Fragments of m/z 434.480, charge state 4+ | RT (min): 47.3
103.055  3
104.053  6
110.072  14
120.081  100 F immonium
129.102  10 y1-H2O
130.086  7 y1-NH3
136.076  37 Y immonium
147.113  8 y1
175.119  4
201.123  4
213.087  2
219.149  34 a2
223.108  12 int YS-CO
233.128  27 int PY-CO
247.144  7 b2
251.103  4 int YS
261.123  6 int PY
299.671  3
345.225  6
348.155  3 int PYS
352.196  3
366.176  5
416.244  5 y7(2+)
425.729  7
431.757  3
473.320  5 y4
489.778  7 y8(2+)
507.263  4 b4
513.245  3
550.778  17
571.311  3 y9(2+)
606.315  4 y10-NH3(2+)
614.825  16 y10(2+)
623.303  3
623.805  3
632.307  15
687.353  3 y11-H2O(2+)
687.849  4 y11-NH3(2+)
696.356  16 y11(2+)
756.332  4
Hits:
#1 FVPYSYFSRDVARK 0.99
Calculated monoisotopic mass: 1733.8889 Da
Cleavages seen: 8 of 13
Organism: Mus musculus
Precursor neutral mass: 1733.891 Da

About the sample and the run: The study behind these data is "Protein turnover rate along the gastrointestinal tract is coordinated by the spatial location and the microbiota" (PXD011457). The sample derives from Mus musculus. Proteins were cut into peptides with trypsin. Fragmented by HCD.